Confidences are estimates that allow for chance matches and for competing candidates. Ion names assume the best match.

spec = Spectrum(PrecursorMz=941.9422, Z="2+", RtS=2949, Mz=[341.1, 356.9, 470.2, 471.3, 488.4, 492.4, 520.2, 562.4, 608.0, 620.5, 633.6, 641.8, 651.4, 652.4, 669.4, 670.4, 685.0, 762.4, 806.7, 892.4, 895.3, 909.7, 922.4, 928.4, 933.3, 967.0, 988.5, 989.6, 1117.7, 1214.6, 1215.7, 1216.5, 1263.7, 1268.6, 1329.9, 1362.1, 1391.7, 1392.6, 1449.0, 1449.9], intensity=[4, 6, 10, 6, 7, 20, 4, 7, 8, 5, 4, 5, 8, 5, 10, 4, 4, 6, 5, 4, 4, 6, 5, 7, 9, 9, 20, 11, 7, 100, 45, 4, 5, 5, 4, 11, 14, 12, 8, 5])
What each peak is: {"492.4": "y4", "608.0": "y11++", "620.5": "y5", "651.4": "b6-H2O", "669.4": "b6", "670.4": "b6 isotope", "762.4": "y7", "933.3": "parent-H2O++", "988.5": "y9", "989.6": "y9 isotope", "1117.7": "y10", "1214.6": "y11", "1215.7": "y11 isotope", "1263.7": "b12", "1391.7": "b13", "1392.6": "b13 isotope"}
Best candidate: ASLYSFPEPEAAQPM[Oxidation]TK
Assignment confidence: confident
Precursor error: -6.4 ppm; Bond coverage: 6 of 16; Residues the ladder does not order: A1-F6, P9-E10, P14-K17

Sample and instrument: This sample is of Homo sapiens origin. Digested with trypsin. Peptides were fragmented with CID and the spectra were recorded on LTQ Orbitrap Velos. Fragment masses are of low resolution, good to about 0.5 m/z.